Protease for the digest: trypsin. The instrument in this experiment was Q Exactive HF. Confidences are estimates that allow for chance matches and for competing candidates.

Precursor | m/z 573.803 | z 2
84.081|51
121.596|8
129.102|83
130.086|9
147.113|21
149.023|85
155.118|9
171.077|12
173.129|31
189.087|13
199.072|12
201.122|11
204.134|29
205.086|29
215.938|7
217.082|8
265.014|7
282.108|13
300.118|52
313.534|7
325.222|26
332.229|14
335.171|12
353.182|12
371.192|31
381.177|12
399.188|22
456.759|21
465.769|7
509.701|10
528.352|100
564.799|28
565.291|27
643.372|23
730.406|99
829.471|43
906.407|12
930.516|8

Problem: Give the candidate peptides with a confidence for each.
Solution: ESTVSDPVKGK
Confidence: 99%
Other candidates: none

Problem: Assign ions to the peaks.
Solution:
ion	m/z
y1	147.113
y2	204.134
y3	332.229
y5	528.352
y6	643.372
y7	730.406
y8	829.471
y9	930.516
y9^2	465.769
b2	217.082
y1-H2O	129.102
y1-NH3	130.086
y9-H2O^2	456.759
b2-H2O	199.072
b3-H2O	300.118
b4-H2O	399.188
a2	189.087
precursor-H2O^2	564.799
precursor-NH3^2	565.291
int(TV-CO)	173.129
int(TV)	201.122
int(PVK)	325.222
imm(K-NH3)	84.081

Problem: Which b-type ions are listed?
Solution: b2.

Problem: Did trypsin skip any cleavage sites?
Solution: The chain stayed uncut after K9, which makes 1.

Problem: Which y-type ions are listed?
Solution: y1, y2, y3, y5, y6, y7, y8 and y9.